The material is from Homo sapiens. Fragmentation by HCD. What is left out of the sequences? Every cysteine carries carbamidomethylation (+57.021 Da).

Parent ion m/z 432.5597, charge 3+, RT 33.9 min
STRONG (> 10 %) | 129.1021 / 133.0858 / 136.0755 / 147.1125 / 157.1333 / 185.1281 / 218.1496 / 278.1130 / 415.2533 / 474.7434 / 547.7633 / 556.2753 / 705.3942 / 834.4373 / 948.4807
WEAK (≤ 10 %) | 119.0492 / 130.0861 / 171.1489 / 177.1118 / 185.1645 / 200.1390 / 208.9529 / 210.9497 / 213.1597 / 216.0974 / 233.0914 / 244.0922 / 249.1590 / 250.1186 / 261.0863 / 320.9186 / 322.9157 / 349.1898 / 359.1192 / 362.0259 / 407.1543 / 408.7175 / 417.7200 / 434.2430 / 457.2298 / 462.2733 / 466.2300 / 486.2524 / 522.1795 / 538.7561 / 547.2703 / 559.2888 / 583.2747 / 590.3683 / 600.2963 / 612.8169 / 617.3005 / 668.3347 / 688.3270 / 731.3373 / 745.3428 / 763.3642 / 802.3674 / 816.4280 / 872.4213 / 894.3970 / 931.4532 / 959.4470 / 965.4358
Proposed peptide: AIYNEDKLMAK, probability 99%
Modified residues: none
Calculated monoisotopic mass: 1294.6591 Da
Precursor error: -1.4 ppm
Share of listed intensity explained: 77%
Precursor neutral mass: 1294.657 Da
Assigned peaks: 157.1333 a(2); 556.2753 y(9)^2; 136.0755 Imm-Y; 834.4373 y(7); 474.7434 y(8)^2; 948.4807 y(8); 185.1281 b(2); 278.1130 internal-YN; 705.3942 y(6); 147.1125 y(1); 218.1496 y(2); 129.1021 y(1)-H2O; 547.7633 y(9)-NH3^2; 349.1898 y(3); 462.2733 y(4); 590.3683 y(5); 130.0861 y(1)-NH3; 931.4532 y(8)-NH3; 612.8169 y(10)^2; 816.4280 y(7)-H2O; 250.1186 internal-YN-CO; 466.2300 y(8)-NH3^2; 244.0922 internal-NE; 408.7175 y(7)-H2O^2; 407.1543 internal-YNE; 522.1795 internal-YNED; 200.1390 y(2)-H2O; 547.2703 y(9)-H2O^2; 486.2524 internal-EDKL; 359.1192 internal-NED; 417.7200 y(7)^2; 216.0974 internal-NE-CO